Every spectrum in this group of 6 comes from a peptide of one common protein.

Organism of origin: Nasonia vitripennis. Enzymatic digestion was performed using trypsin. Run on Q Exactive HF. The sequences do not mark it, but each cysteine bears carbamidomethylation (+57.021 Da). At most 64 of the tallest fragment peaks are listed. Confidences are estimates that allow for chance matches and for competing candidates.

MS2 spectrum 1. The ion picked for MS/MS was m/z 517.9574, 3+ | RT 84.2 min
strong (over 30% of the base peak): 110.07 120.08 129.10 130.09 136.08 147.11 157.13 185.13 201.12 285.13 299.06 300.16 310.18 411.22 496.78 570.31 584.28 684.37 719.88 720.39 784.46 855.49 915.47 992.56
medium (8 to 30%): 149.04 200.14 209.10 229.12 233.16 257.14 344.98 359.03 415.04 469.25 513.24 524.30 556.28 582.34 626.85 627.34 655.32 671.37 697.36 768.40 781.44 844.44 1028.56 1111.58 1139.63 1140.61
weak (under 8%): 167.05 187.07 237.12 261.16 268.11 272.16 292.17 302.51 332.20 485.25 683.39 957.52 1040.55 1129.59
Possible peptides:
* IADIFHALFITYK, probability 99%
Assigned peaks: 110.07: H immonium, 120.08: F immonium, 129.10: y1-H2O+, 130.09: y1-NH3+, 136.08: Y immonium, 147.11: y1+, 157.13: a2+, 185.13: b2+, 187.07: int(AD), 201.12: int(DI-CO), 209.10: int(HA), 229.12: int(DI), 233.16: int(IF-CO), 257.14: int(FH-CO), 261.16: int(IF), 272.16: a3+, 285.13: int(FH), 292.17: y2-H2O+, 300.16: b3+, 310.18: y2+, 332.20: int(ALF), 411.22: y3+, 469.25: int(IFHA), 496.78: y8++, 513.24: int(DIFH), 524.30: y4+, 570.31: y9++, 626.85: y10++, 671.37: y5+, 684.37: y11++, 697.36: b6+, 719.88: y12++, 720.39: y12++ isotope, 768.40: b7+, 784.46: y6+, 855.49: y7+, 992.56: y8+, 1028.56: b9+, 1139.63: y9+

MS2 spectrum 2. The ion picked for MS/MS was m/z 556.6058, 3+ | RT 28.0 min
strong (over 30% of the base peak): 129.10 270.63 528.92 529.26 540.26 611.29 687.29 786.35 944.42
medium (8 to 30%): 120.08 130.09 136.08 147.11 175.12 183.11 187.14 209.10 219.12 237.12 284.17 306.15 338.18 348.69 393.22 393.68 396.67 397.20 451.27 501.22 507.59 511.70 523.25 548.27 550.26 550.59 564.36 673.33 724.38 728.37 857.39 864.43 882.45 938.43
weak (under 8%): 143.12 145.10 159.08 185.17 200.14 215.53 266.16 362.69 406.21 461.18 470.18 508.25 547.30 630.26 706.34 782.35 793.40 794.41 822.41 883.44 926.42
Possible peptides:
* HAALM(ox)AISAVGEGCHK, probability 99%
Assigned peaks: 129.10: y1-H2O+, 130.09: y1-NH3+, 147.11: y1+, 159.08: int(SA), 209.10: b2+, 266.16: y2-H2O+, 270.63: b5++, 284.17: y2+, 306.15: b6++, 362.69: b7++, 393.22: b4+, 393.68: y7++, 397.20: b8-H2O++, 406.21: b8++, 501.22: y4+, 529.26: y10++, 540.26: b5+, 547.30: b6-CH4SO+, 611.29: b6+, 630.26: y5+, 687.29: y6+, 724.38: b7+, 786.35: y7+, 793.40: b8-H2O+, 857.39: y8+, 864.43: b9-H2O+, 882.45: b9+, 926.42: y9-H2O+, 944.42: y9+

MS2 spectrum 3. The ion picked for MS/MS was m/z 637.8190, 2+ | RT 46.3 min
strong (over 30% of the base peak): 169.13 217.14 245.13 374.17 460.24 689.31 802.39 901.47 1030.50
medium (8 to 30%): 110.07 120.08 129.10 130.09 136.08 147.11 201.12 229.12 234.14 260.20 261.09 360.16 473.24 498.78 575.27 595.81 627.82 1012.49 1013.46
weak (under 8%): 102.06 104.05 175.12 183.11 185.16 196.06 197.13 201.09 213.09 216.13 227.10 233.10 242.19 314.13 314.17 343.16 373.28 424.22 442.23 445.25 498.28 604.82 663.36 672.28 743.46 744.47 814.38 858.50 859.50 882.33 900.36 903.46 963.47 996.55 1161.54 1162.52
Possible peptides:
* LMEVINDPESK, probability 99%
Assigned peaks: 102.06: E immonium, 104.05: M immonium, 129.10: y1-H2O+, 130.09: y1-NH3+, 147.11: y1+, 201.12: int(EV-CO), 213.09: int(DP), 216.13: y2-H2O+, 217.14: a2+, 227.10: int(PE), 229.12: int(EV), 233.10: int(ME-CO), 234.14: y2+, 245.13: b2+, 261.09: int(ME), 314.13: int(PES), 343.16: int(IND), 360.16: int(MEV), 374.17: b3+, 442.23: y4-H2O+, 445.25: a4+, 460.24: y4+, 473.24: b4+, 575.27: y5+, 672.28: y6-NH3+, 689.31: y6+, 802.39: y7+, 901.47: y8+, 1012.49: y9-H2O+, 1030.50: y9+, 1161.54: y10+

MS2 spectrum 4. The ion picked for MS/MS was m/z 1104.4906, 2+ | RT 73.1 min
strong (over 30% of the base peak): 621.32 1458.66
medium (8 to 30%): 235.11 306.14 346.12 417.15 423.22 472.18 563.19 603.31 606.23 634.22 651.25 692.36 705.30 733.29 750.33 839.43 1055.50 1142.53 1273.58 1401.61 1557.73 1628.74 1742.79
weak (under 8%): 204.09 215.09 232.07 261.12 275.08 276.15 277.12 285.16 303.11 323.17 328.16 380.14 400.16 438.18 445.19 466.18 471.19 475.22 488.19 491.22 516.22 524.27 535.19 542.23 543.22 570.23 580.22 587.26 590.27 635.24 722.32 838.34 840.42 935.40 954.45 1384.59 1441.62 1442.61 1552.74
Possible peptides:
* YAACNAVGQMSTDFAPTFEK, probability 99%
Assigned peaks: 232.07: int(AC), 235.11: b2+, 275.08: int(CN), 276.15: y2+, 277.12: int(FE), 285.16: int(NAV), 303.11: int(AAC), 306.14: b3+, 346.12: int(ACN), 417.15: int(AACN), 423.22: y3+, 438.18: a4+, 445.19: int(CNAV), 466.18: b4+, 475.22: int(PTFE), 524.27: y4+, 563.19: b5-NH3+, 580.22: b5+, 603.31: y5-H2O+, 621.32: y5+, 634.22: b6-NH3+, 651.25: b6+, 692.36: y6+, 722.32: a7+, 733.29: b7-NH3+, 750.33: b7+, 839.43: y7+, 935.40: b9+, 954.45: y8+, 1055.50: y9+, 1142.53: y10+, 1273.58: y11+, 1384.59: y12-NH3+, 1401.61: y12+, 1441.62: y13-NH3+, 1458.66: y13+, 1557.73: y14+, 1628.74: y15+, 1742.79: y16+

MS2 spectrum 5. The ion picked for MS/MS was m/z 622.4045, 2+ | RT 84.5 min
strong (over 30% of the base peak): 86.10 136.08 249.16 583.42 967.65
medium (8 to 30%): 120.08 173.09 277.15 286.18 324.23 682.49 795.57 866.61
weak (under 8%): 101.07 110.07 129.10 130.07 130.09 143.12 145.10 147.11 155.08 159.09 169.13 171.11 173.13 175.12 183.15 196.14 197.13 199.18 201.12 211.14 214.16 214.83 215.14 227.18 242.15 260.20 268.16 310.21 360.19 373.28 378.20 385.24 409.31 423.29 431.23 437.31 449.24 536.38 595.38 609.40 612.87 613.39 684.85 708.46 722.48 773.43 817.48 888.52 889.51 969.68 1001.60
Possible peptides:
* YITALVPLILK, probability 99%
Assigned peaks: 86.10: L/I immonium, 129.10: y1-H2O+, 130.09: y1-NH3+, 136.08: Y immonium, 145.10: int(TA-CO), 147.11: y1+, 155.08: int(TA-H2O), 169.13: int(VP-CO), 173.09: int(TA), 183.15: int(PL-CO), 197.13: int(VP), 199.18: int(LI-CO), 211.14: int(PL), 215.14: int(IT), 227.18: int(LI), 249.16: a2+, 260.20: y2+, 268.16: int(ITA-H2O), 277.15: b2+, 286.18: int(ITA), 310.21: int(LVP), 324.23: int(PLI), 360.19: b3-H2O+, 373.28: y3+, 378.20: b3+, 385.24: int(TALV), 423.29: int(LVPL), 431.23: b4-H2O+, 437.31: int(PLIL), 449.24: b4+, 583.42: y5+, 682.49: y6+, 795.57: y7+, 866.61: y8+, 967.65: y9+

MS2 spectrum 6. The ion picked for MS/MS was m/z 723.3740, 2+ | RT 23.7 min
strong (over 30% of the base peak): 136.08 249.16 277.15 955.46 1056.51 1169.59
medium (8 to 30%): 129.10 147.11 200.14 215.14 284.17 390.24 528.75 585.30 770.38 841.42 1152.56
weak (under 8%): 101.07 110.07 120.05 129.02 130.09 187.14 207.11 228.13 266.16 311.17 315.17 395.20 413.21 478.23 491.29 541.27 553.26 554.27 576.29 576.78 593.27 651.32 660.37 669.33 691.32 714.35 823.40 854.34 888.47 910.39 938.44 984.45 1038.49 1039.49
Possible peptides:
* YIITNATQQEHK, probability 99%
Assigned peaks: 101.07: Q immonium, 110.07: H immonium, 129.10: y1-H2O+, 130.09: y1-NH3+, 136.08: Y immonium, 147.11: y1+, 187.14: int(IT-CO), 215.14: int(IT), 249.16: a2+, 266.16: y2-H2O+, 277.15: b2+, 284.17: y2+, 390.24: b3+, 395.20: y3-H2O+, 413.21: y3+, 478.23: y8++, 491.29: b4+, 528.75: y9++, 541.27: y4+, 576.29: y10-H2O++, 576.78: y10-NH3++, 585.30: y10++, 651.32: y5-H2O+, 669.33: y5+, 770.38: y6+, 823.40: y7-H2O+, 841.42: y7+, 938.44: y8-NH3+, 955.46: y8+, 1038.49: y9-H2O+, 1039.49: y9-NH3+, 1056.51: y9+, 1152.56: y10-NH3+, 1169.59: y10+

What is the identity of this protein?
TOG domain-containing protein (100114314, A0A7M7G908).

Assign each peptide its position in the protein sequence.
YITALVPLILK (299-309), HAALMAISAVGEGCHK (375-390), YAACNAVGQMSTDFAPTFEK (416-435), YIITNATQQEHK (539-550), IADIFHALFITYK (838-850), LMEVINDPESK (947-957).

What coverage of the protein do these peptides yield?
The peptides cover 83 of the 1096 residues, i.e. 8%.